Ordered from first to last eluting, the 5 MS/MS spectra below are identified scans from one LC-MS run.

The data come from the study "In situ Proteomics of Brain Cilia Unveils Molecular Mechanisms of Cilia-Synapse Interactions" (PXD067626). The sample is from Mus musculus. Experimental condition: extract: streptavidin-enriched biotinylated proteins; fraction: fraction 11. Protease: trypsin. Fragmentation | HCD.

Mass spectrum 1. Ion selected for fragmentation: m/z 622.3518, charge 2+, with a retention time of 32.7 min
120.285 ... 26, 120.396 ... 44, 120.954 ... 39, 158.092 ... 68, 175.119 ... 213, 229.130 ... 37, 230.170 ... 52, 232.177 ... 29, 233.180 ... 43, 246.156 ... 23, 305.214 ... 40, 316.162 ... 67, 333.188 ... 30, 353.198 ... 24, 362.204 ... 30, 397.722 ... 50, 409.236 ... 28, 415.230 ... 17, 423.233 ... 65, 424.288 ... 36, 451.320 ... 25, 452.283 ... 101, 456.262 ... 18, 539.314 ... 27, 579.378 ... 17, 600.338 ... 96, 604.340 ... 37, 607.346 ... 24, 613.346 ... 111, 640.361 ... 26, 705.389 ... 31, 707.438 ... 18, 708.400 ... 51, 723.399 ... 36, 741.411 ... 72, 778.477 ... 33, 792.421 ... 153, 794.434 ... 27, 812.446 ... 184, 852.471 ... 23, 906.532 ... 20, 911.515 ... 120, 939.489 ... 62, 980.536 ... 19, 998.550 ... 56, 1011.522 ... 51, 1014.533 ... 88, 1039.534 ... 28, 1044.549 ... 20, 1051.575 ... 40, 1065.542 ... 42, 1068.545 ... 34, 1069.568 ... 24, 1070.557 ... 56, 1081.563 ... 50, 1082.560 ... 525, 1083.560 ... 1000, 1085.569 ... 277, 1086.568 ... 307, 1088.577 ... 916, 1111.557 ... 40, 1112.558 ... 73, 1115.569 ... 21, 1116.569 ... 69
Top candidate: (tmtpro)-FSTTAVSAR
ID confidence: confident
PTMs: a TMTpro tag on the N-terminus
Error: -0.2 ppm
From protein: Syntaxin-binding protein 1 (Stxbp1, O08599)
Fragment assignments:
120.285 ... 26 ?, 120.396 ... 44 ?, 120.954 ... 39 ?, 158.092 ... 68 y1-NH3, 175.119 ... 213 y1, 229.130 ... 37 y2-NH3, 230.170 ... 52 ?, 232.177 ... 29 ?, 233.180 ... 43 ?, 246.156 ... 23 y2, 305.214 ... 40 intact tag, 316.162 ... 67 y3-NH3, 333.188 ... 30 y3, 353.198 ... 24 y7++, 362.204 ... 30 ?, 397.722 ... 50 ?, 409.236 ... 28 ?, 415.230 ... 17 y4-NH3, 423.233 ... 65 ?, 424.288 ... 36 a1, 451.320 ... 25 ?, 452.283 ... 101 b1, 456.262 ... 18 ?, 539.314 ... 27 b2, 579.378 ... 17 ?, 600.338 ... 96 ?, 604.340 ... 37 y6, 607.346 ... 24 ?, 613.346 ... 111 precursor-H2O++, 640.361 ... 26 b3, 705.389 ... 31 y7, 707.438 ... 18 ?, 708.400 ... 51 ?, 723.399 ... 36 b4-H2O, 741.411 ... 72 b4, 778.477 ... 33 ?, 792.421 ... 153 y8, 794.434 ... 27 b5-H2O, 812.446 ... 184 b5, 852.471 ... 23 ?, 906.532 ... 20 ?, 911.515 ... 120 b6, 939.489 ... 62 ?, 980.536 ... 19 b7-H2O, 998.550 ... 56 b7, 1011.522 ... 51 ?, 1014.533 ... 88 ?, 1039.534 ... 28 ?, 1044.549 ... 20 ?, 1051.575 ... 40 b8-H2O, 1065.542 ... 42 ?, 1068.545 ... 34 ?, 1069.568 ... 24 ?, 1070.557 ... 56 ?, 1081.563 ... 50 ?, 1082.560 ... 525 ?, 1083.560 ... 1000 ?, 1085.569 ... 277 ?, 1086.568 ... 307 ?, 1088.577 ... 916 ?, 1111.557 ... 40 ?, 1112.558 ... 73 ?, 1115.569 ... 21 ?, 1116.569 ... 69 ?

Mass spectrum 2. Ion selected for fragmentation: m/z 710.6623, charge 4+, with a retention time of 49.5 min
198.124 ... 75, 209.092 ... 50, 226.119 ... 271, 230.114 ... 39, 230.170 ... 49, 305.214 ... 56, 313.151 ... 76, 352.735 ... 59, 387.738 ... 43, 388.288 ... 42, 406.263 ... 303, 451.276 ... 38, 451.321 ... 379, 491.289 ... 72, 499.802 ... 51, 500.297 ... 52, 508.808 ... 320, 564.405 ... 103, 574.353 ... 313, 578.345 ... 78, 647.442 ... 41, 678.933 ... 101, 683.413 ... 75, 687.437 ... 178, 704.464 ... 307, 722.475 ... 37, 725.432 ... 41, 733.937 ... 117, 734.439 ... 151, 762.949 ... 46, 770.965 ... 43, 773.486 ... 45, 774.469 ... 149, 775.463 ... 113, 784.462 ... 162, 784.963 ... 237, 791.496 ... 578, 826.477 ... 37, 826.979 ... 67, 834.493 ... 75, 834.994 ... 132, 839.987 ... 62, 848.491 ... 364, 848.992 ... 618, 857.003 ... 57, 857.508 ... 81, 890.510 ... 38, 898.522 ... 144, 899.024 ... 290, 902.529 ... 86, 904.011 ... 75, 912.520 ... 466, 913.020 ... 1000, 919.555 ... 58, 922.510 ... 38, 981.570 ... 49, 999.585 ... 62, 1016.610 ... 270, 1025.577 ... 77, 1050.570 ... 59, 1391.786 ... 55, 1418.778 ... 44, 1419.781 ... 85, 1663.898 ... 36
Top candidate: (tmtpro)-TPALSPQRPLTTQQPQSGT(-h2o)LK(tmtpro)
ID confidence: probable
Other candidates: (tmtpro)-TPALSPQRPLTTQQPQS(-h2o)GTLK(tmtpro) (unlikely)
The doubt is over which residue is modified.
PTMs: a TMTpro tag on the N-terminus, dehydration on T19 and a TMTpro tag on K21
Error: -0.4 ppm
From protein: Synapsin-2 (Syn2, Q64332)
Fragment assignments under the best match:
198.124 ... 75 int(PQ-CO), 209.092 ... 50 ?, 226.119 ... 271 int(PQ), 230.114 ... 39 int(TQ), 230.170 ... 49 ?, 305.214 ... 56 intact tag, 313.151 ... 76 int(SPQ), 352.735 ... 59 y4++, 387.738 ... 43 y5-NH3++, 388.288 ... 42 ?, 406.263 ... 303 b1, 451.276 ... 38 y6-H2O++, 451.321 ... 379 y1, 491.289 ... 72 ?, 499.802 ... 51 y7-H2O++, 500.297 ... 52 y7-NH3++, 508.808 ... 320 y7++, 564.405 ... 103 y2, 574.353 ... 313 b3, 578.345 ... 78 b8++, 647.442 ... 41 y3, 678.933 ... 101 ?, 683.413 ... 75 b10++, 687.437 ... 178 b4, 704.464 ... 307 y4, 722.475 ... 37 ?, 725.432 ... 41 ?, 733.937 ... 117 b11++, 734.439 ... 151 b11++ isotope, 762.949 ... 46 ?, 770.965 ... 43 ?, 773.486 ... 45 y5-H2O, 774.469 ... 149 b5, 775.463 ... 113 b12-H2O++, 784.462 ... 162 b12++, 784.963 ... 237 b12++ isotope, 791.496 ... 578 y5, 826.477 ... 37 ?, 826.979 ... 67 ?, 834.493 ... 75 ?, 834.994 ... 132 ?, 839.987 ... 62 ?, 848.491 ... 364 b13++, 848.992 ... 618 b13++ isotope, 857.003 ... 57 ?, 857.508 ... 81 ?, 890.510 ... 38 ?, 898.522 ... 144 ?, 899.024 ... 290 ?, 902.529 ... 86 y6-NH3, 904.011 ... 75 b14-NH3++, 912.520 ... 466 b14++, 913.020 ... 1000 b14++ isotope, 919.555 ... 58 y6, 922.510 ... 38 ?, 981.570 ... 49 b7-H2O, 999.585 ... 62 b7, 1016.610 ... 270 y7, 1025.577 ... 77 ?, 1050.570 ... 59 ?, 1391.786 ... 55 ?, 1418.778 ... 44 ?, 1419.781 ... 85 ?, 1663.898 ... 36 ?

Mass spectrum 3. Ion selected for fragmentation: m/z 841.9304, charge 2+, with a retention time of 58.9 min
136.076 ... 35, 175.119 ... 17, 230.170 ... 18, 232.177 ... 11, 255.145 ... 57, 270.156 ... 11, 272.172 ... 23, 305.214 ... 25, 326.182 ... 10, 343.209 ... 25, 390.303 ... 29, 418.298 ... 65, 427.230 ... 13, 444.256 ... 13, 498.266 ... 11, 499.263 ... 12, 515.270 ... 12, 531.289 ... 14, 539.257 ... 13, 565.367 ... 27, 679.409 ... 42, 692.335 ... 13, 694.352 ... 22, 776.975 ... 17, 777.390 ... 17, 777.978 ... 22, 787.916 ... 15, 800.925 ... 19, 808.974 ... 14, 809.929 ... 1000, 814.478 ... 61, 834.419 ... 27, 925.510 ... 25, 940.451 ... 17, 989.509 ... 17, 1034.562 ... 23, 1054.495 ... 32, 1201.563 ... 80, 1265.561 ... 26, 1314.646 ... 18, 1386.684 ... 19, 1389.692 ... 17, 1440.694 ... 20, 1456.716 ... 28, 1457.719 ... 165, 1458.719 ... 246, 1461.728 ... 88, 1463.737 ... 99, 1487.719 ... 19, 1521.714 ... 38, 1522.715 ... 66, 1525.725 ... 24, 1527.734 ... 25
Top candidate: (tmtpro)-LFNYM(ox)YSTAPR
ID confidence: confident
PTMs: a TMTpro tag on the N-terminus and oxidation on M5
Error: +0.2 ppm
Fragment assignments:
136.076 ... 35 immonium Y, 175.119 ... 17 y1, 230.170 ... 18 ?, 232.177 ... 11 ?, 255.145 ... 57 y2-NH3, 270.156 ... 11 ?, 272.172 ... 23 y2, 305.214 ... 25 intact tag, 326.182 ... 10 y3-NH3, 343.209 ... 25 y3, 390.303 ... 29 a1, 418.298 ... 65 b1, 427.230 ... 13 y4-NH3, 444.256 ... 13 y4, 498.266 ... 11 ?, 499.263 ... 12 ?, 515.270 ... 12 ?, 531.289 ... 14 y5, 539.257 ... 13 ?, 565.367 ... 27 b2, 679.409 ... 42 b3, 692.335 ... 13 ?, 694.352 ... 22 y6, 776.975 ... 17 ?, 777.390 ... 17 y7-CH4SO, 777.978 ... 22 ?, 787.916 ... 15 ?, 800.925 ... 19 ?, 808.974 ... 14 ?, 809.929 ... 1000 precursor-CH4SO++, 814.478 ... 61 ?, 834.419 ... 27 ?, 925.510 ... 25 b5-CH4SO, 940.451 ... 17 y8-CH4SO, 989.509 ... 17 b5, 1034.562 ... 23 ?, 1054.495 ... 32 y9-CH4SO, 1201.563 ... 80 y10-CH4SO, 1265.561 ... 26 y10, 1314.646 ... 18 ?, 1386.684 ... 19 ?, 1389.692 ... 17 ?, 1440.694 ... 20 ?, 1456.716 ... 28 ?, 1457.719 ... 165 ?, 1458.719 ... 246 ?, 1461.728 ... 88 ?, 1463.737 ... 99 ?, 1487.719 ... 19 ?, 1521.714 ... 38 ?, 1522.715 ... 66 ?, 1525.725 ... 24 ?, 1527.734 ... 25 ?

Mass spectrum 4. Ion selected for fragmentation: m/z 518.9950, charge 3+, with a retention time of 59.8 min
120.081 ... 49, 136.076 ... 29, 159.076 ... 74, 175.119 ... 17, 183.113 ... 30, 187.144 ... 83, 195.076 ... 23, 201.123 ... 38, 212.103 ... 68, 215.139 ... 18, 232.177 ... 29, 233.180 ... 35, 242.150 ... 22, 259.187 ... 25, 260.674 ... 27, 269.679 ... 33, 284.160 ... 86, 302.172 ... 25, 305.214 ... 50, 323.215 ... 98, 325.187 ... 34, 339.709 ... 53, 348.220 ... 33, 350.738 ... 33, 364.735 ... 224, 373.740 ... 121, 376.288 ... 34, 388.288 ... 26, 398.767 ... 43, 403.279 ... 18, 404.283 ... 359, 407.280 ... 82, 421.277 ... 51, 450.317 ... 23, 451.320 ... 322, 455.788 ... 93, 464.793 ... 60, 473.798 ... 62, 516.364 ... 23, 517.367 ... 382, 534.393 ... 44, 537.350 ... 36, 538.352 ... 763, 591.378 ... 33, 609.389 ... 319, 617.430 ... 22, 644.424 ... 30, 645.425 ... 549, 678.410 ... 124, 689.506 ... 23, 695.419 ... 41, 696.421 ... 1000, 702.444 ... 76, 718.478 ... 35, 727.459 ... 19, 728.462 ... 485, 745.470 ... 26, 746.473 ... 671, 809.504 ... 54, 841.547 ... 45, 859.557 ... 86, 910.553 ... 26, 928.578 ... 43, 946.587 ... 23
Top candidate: (tmtpro)-VLQTISASK(tmtpro)
ID confidence: confident
PTMs: a TMTpro tag on the N-terminus and a TMTpro tag on K9
Error: -0.4 ppm
From protein: Ryanodine receptor 2 (Ryr2, E9Q401)
Fragment assignments:
120.081 ... 49 ?, 136.076 ... 29 ?, 159.076 ... 74 int(SA), 175.119 ... 17 ?, 183.113 ... 30 int(IS-H2O), 187.144 ... 83 int(TI-CO), 195.076 ... 23 ?, 201.123 ... 38 int(IS), 212.103 ... 68 ?, 215.139 ... 18 int(TI), 232.177 ... 29 ?, 233.180 ... 35 ?, 242.150 ... 22 int(LQ), 259.187 ... 25 ?, 260.674 ... 27 y2-H2O++, 269.679 ... 33 y2++, 284.160 ... 86 int(TIS-H2O), 302.172 ... 25 int(TIS), 305.214 ... 50 intact tag, 323.215 ... 98 ?, 325.187 ... 34 ?, 339.709 ... 53 y4-H2O++, 348.220 ... 33 ?, 350.738 ... 33 ?, 364.735 ... 224 ?, 373.740 ... 121 ?, 376.288 ... 34 a1, 388.288 ... 26 ?, 398.767 ... 43 ?, 403.279 ... 18 ?, 404.283 ... 359 b1, 407.280 ... 82 ?, 421.277 ... 51 ?, 450.317 ... 23 ?, 451.320 ... 322 y1, 455.788 ... 93 ?, 464.793 ... 60 ?, 473.798 ... 62 ?, 516.364 ... 23 ?, 517.367 ... 382 b2, 534.393 ... 44 ?, 537.350 ... 36 ?, 538.352 ... 763 y2, 591.378 ... 33 y3-H2O, 609.389 ... 319 y3, 617.430 ... 22 a3, 644.424 ... 30 ?, 645.425 ... 549 b3, 678.410 ... 124 y4-H2O, 689.506 ... 23 ?, 695.419 ... 41 ?, 696.421 ... 1000 y4, 702.444 ... 76 ?, 718.478 ... 35 a4, 727.459 ... 19 ?, 728.462 ... 485 b4-H2O, 745.470 ... 26 ?, 746.473 ... 671 b4, 809.504 ... 54 y5, 841.547 ... 45 b5-H2O, 859.557 ... 86 b5, 910.553 ... 26 y6, 928.578 ... 43 b6-H2O, 946.587 ... 23 b6

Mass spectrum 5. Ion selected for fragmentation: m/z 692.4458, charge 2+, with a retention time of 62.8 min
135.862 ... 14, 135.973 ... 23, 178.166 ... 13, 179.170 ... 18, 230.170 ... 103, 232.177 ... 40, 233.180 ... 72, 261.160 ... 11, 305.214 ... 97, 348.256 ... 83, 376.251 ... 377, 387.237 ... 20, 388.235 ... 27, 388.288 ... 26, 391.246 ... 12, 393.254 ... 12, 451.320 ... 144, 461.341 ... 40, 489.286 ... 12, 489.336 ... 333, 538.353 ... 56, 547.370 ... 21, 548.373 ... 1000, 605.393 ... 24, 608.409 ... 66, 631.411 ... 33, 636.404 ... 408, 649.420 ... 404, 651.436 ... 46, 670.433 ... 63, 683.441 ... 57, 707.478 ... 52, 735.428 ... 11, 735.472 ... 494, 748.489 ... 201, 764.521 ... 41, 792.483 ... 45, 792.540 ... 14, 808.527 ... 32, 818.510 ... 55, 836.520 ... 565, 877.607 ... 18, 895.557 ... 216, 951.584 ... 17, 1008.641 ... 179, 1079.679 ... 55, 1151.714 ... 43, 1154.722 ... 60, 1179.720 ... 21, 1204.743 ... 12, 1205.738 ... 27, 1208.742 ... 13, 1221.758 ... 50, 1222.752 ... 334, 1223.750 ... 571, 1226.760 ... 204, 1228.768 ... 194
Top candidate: (tmtpro)-ALFVTPK(tmtpro)
ID confidence: confident
PTMs: a TMTpro tag on the N-terminus and a TMTpro tag on K7
Error: -0.9 ppm
From protein: 2',3'-cyclic-nucleotide 3'-phosphodiesterase (Cnp, P16330)
Fragment assignments:
135.862 ... 14 ?, 135.973 ... 23 ?, 178.166 ... 13 ?, 179.170 ... 18 ?, 230.170 ... 103 ?, 232.177 ... 40 ?, 233.180 ... 72 ?, 261.160 ... 11 int(LF), 305.214 ... 97 intact tag, 348.256 ... 83 a1, 376.251 ... 377 b1, 387.237 ... 20 ?, 388.235 ... 27 ?, 388.288 ... 26 ?, 391.246 ... 12 ?, 393.254 ... 12 ?, 451.320 ... 144 y1, 461.341 ... 40 a2, 489.286 ... 12 ?, 489.336 ... 333 b2, 538.353 ... 56 ?, 547.370 ... 21 ?, 548.373 ... 1000 y2, 605.393 ... 24 ?, 608.409 ... 66 a3, 631.411 ... 33 y3-H2O, 636.404 ... 408 b3, 649.420 ... 404 y3, 651.436 ... 46 ?, 670.433 ... 63 ?, 683.441 ... 57 precursor-H2O++, 707.478 ... 52 a4, 735.428 ... 11 ?, 735.472 ... 494 b4, 748.489 ... 201 y4, 764.521 ... 41 ?, 792.483 ... 45 ?, 792.540 ... 14 ?, 808.527 ... 32 a5, 818.510 ... 55 b5-H2O, 836.520 ... 565 b5, 877.607 ... 18 ?, 895.557 ... 216 y5, 951.584 ... 17 ?, 1008.641 ... 179 y6, 1079.679 ... 55 ?, 1151.714 ... 43 ?, 1154.722 ... 60 ?, 1179.720 ... 21 ?, 1204.743 ... 12 ?, 1205.738 ... 27 ?, 1208.742 ... 13 ?, 1221.758 ... 50 ?, 1222.752 ... 334 ?, 1223.750 ... 571 ?, 1226.760 ... 204 ?, 1228.768 ... 194 ?